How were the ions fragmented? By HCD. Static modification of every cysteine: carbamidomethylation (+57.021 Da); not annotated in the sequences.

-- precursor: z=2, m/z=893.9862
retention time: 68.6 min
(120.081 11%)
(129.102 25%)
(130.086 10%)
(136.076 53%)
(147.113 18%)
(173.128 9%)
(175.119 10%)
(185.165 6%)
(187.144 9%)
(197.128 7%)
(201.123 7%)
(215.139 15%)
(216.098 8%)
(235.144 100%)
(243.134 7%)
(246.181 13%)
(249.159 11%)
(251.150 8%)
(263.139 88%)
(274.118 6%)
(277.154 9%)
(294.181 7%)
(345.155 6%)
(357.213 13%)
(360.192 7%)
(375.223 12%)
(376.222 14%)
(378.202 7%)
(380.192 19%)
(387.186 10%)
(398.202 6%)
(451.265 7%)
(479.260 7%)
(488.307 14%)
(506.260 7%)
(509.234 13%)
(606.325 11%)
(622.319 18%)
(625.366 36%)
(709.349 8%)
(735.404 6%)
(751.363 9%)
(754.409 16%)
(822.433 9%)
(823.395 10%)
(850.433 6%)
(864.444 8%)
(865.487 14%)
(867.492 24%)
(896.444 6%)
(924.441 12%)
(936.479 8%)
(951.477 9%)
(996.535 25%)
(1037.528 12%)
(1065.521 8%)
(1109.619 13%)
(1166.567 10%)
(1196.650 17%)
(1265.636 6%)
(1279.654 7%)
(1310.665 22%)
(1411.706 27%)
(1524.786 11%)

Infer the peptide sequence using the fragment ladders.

A neutral mass of 1785.958 Da follows from the precursor at m/z 893.9862 with charge 2+.

y ions read from the C-terminal end; the starting point is water plus a proton (19.018):
y1 147.113: +128.095 = K
y2 246.181: +99.068 = V
y3 375.223: +129.042 = E
y4 488.307: +113.084 = L/I
y5 625.366: +137.059 = H
y6 754.409: +129.043 = E
y7 867.492: +113.083 = L/I
y8 996.535: +129.043 = E
y9 1109.619: +113.084 = L/I
y10 1196.650: +87.031 = S
Last y ion to MH+: 590.32 = a stretch of undetermined residues

The b series goes from the N-terminus, and its starting value is a proton (1.007):
b2 263.139: +262.132 = perhaps V + Y (order unknown)
b3 376.222: +113.083 = L/I

Given the precursor mass, the b ion at 376.222 and the y ion at 1196.650 break bonds that are 215.10 apart: perhaps N + T, or Q + S (order unknown)

The steps fix <262.132>L<215.10>SLELEHLEVK, where a mass stands for residues that they leave open. L stands for leucine or isoleucine, which have the same mass.

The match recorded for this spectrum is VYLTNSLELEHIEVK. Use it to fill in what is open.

VY weighs 262.132, for the gap of 262.132.
TN weighs 215.091, for the gap of 215.10.
Total: 1785.951 Da calculated, 1785.958 Da from the precursor.

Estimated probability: 99%
Peak identities:
mz,ion
129.10,y1-H2O
130.09,y1-NH3
136.08,Y immonium
147.11,y1
173.13,internal-SL-CO
187.14,internal-LT-CO
197.13,internal-LT-H2O
201.12,internal-SL
215.14,internal-LT
216.10,internal-TN
235.14,a2
243.13,internal-LE
246.18,y2
249.16,internal-YL-CO
251.15,internal-HI
263.14,b2
277.15,internal-YL
357.21,y3-H2O
360.19,internal-YLT-H2O
375.22,y3
376.22,b3
378.20,internal-YLT
380.19,internal-LEH
479.26,internal-HIEV
488.31,y4
509.23,internal-ELEH
625.37,y5
754.41,y6
867.49,y7
996.54,y8
1109.62,y9
1196.65,y10